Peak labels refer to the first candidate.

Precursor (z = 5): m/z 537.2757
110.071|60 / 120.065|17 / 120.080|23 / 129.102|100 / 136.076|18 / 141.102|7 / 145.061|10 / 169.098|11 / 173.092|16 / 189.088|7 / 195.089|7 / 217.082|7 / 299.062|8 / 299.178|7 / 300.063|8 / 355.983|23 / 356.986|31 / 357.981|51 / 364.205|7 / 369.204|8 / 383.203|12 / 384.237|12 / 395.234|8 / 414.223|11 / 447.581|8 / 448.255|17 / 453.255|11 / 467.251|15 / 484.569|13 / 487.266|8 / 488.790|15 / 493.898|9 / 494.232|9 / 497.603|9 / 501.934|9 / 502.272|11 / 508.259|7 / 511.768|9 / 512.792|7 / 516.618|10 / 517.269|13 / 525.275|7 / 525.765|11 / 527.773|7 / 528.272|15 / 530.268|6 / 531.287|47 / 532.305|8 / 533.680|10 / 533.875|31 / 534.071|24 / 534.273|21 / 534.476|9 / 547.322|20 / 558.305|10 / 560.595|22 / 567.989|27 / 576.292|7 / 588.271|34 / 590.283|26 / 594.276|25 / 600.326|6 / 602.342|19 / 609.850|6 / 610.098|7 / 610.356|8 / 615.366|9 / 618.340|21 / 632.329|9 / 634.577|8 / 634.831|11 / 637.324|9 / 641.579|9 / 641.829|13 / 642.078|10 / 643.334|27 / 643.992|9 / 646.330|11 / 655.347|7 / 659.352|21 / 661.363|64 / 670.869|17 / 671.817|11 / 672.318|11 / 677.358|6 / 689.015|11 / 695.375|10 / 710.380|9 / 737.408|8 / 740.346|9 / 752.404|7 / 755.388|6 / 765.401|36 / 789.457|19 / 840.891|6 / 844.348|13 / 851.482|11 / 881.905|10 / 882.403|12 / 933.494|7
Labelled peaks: 661.363 y6 | 110.071 imm(H) | 533.875 precursor-NH3^5 | 643.334 y17+++ | 590.283 b10++ | 594.276 b15+++ | 534.071 precursor-NH3^5 iso1 | 120.080 imm(F) | 560.595 b14+++ | 534.273 precursor-NH3^5 iso2 | 618.340 b5 | 547.322 y5 | 602.342 y11++ | 789.457 y7 | 136.076 imm(Y) | 448.255 y4 | 670.869 y12++ | 120.065 y1 | 173.092 y2-H2O | 882.403 b15-NH3++ | 384.237 b3 | 672.318 b11++ iso1 | 689.015 y18+++ | 671.817 b11++ | 502.272 y13+++ iso1 | 525.765 b9++ | 881.905 b15-H2O++ | 533.680 precursor-H2O^5 | 558.305 y10-NH3++ | 494.232 b12+++ iso1 | 493.898 b12+++ | 534.476 precursor-NH3^5 iso3 | 740.346 b12++ | 501.934 y13+++ | 447.581 y12+++ | 395.234 y7++ | 752.404 y13++ | 600.326 b5-H2O | 755.388 b6
Suggested sequence: RLNFSHGTHEYHAETIKNVRTAT
Confidence in the match: 99%
Precursor error: -0.0 ppm
Backbone bonds with an ion: 14 of 22
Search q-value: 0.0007
Protein's organism: Homo sapiens
Observed mass: 2681.342 Da
Order not fixed by the main ion series: R1-N3, F4-S5, G7-H9, A13-E14, R20-A22

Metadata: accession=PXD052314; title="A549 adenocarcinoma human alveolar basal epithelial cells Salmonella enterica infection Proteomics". Species in the dataset: Escherichia coli and Homo sapiens. Recorded for this sample: strain: A549; material: cells. Digestion enzyme: none used. Measured on Orbitrap Exploris 480 (HCD).